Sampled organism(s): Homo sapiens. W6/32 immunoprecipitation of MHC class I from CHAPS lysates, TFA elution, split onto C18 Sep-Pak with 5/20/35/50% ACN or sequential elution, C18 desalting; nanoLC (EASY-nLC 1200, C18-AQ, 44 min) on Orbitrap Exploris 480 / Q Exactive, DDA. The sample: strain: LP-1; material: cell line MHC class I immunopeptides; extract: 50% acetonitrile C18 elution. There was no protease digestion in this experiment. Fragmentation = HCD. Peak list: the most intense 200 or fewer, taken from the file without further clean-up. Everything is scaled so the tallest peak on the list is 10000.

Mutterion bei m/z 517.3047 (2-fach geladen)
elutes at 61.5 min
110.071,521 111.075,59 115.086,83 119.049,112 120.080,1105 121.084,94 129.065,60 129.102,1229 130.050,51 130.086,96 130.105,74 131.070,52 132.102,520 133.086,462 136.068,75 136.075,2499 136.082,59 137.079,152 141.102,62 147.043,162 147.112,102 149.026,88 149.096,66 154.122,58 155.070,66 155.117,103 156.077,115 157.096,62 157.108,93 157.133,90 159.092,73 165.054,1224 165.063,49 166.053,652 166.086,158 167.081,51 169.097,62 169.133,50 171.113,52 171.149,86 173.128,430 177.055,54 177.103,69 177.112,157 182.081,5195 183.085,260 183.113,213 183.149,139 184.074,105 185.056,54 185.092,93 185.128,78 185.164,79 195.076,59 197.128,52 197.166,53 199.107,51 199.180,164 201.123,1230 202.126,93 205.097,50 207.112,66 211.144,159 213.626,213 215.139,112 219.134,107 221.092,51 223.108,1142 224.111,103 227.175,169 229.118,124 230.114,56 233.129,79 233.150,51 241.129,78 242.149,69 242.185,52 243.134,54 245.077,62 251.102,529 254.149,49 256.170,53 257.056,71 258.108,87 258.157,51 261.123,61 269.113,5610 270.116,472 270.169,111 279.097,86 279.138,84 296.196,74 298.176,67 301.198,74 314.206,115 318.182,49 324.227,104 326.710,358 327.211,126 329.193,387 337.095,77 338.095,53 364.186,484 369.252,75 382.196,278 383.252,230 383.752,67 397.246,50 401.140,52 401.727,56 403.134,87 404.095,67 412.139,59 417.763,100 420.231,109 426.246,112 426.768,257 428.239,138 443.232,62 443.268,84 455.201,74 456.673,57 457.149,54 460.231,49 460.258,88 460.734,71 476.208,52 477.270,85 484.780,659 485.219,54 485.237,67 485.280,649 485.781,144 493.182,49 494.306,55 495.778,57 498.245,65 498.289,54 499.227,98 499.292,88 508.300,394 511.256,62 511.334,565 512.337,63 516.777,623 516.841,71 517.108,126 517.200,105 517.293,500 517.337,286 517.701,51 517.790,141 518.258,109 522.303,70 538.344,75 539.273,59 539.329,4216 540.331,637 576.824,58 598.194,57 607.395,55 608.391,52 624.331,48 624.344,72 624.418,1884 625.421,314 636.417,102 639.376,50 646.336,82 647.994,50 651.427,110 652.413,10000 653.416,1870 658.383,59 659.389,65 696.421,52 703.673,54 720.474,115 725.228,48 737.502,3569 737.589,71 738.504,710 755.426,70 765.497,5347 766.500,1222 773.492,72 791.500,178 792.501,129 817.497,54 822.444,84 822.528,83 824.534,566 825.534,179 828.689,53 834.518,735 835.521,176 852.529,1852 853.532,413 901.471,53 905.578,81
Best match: RTAPLLLSY
Posterior probability: 99%
Alternatives: none
Modifications: none
Protein: Nuclear pore complex protein Nup160 (NUP160, Q12769)
Neutral mass: 1032.595 Da
Order not shown by the fragments: R1-T2
Explained peaks:
  136.08 imm Y
  137.08 imm Y isotope
  141.10 int(AP-CO)
  169.10 int(AP)
  173.13 int(LS-CO)
  182.08 y1
  183.09 y1 isotope
  183.11 int(LS-H2O)
  183.15 int(PL-CO)
  199.18 int(LL-CO)
  201.12 int(LS)
  202.13 int(LS) isotope
  211.14 int(PL)
  213.63 b4 2+
  227.18 int(LL)
  241.13 b2-NH3
  251.10 y2-H2O
  258.16 b2
  269.11 y2
  270.12 y2 isotope
  270.17 b5 2+
  296.20 int(LLS-H2O)
  301.20 a3
  314.21 int(LLS)
  324.23 int(PLL)
  326.71 b6 2+
  327.21 b6 2+ isotope
  329.19 b3
  364.19 y3-H2O
  382.20 y3
  383.25 b7 2+
  383.75 b7 2+ isotope
  417.76 b8-H2O 2+
  426.25 b4
  426.77 b8 2+
  477.27 y4-H2O
  508.30 parent-H2O 2+
  511.33 a5
  512.34 a5 isotope
  522.30 b5-NH3
  539.33 b5
  540.33 b5 isotope
  624.42 a6
  625.42 a6 isotope
  652.41 b6
  653.42 b6 isotope
  737.50 a7
  738.50 a7 isotope
  765.50 b7
  766.50 b7 isotope
  824.53 a8
  825.53 a8 isotope
  834.52 b8-H2O
  835.52 b8-H2O isotope
  852.53 b8
  853.53 b8 isotope